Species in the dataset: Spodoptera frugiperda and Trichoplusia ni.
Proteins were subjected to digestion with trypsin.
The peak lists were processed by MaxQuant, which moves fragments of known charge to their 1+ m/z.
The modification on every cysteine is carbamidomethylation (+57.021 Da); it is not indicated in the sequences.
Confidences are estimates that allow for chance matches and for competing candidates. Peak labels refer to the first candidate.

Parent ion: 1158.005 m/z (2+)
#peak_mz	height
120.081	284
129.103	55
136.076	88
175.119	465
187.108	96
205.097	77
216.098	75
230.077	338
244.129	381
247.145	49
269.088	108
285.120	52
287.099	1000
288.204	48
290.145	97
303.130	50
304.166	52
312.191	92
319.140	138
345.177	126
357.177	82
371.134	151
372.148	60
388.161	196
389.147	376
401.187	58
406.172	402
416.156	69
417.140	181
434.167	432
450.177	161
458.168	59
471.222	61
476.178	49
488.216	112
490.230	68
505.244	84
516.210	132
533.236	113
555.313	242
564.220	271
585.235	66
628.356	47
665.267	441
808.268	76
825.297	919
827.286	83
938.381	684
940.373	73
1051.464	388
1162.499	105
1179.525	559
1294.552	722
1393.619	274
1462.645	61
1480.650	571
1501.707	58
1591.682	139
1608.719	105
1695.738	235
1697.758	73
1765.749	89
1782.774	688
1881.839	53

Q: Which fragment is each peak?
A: 120.081 -> imm F, 175.119 -> y1, 187.108 -> int. VS, 205.097 -> int. GF, 216.098 -> int. SQ, 230.077 -> b2, 247.145 -> int. FV, 269.088 -> b3-H2O, 285.120 -> int. SSQ-H2O, 287.099 -> b3, 290.145 -> y2, 303.130 -> int. SSQ, 304.166 -> int. GFV, 319.140 -> int. NGF, 357.177 -> int. DQL, 406.172 -> a4, 416.156 -> b4-H2O, 417.140 -> b4-NH3, 434.167 -> b4, 450.177 -> y3, 505.244 -> a5, 516.210 -> b5-NH3, 533.236 -> b5, 564.220 -> y4, 665.267 -> y5, 808.268 -> y6-NH3, 825.297 -> y6, 938.381 -> y7, 1051.464 -> y8, 1162.499 -> y9-NH3, 1179.525 -> y9, 1294.552 -> y10, 1393.619 -> y11, 1462.645 -> y12-H2O, 1480.650 -> y12, 1591.682 -> y13-NH3, 1608.719 -> y13, 1695.738 -> y14, 1765.749 -> y15-NH3, 1782.774 -> y15, 1881.839 -> y16

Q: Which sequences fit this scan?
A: DNGFVSSQSVDQLLCTNCDR
Certainty: 0.99

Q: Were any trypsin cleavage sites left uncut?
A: There are none.

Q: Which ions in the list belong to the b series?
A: b2, b3, b4 and b5.

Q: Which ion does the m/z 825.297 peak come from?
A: The peak at m/z 825.297 is y6: the last 6 residues (CTNCDR), charge 1+.

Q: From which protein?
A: Methionine--tRNA ligase, cytoplasmic (LOC118279867, A0A9R0E3E4, Spodoptera frugiperda), residues 368 to 387; the same sequence is also encoded elsewhere (other genes: 1).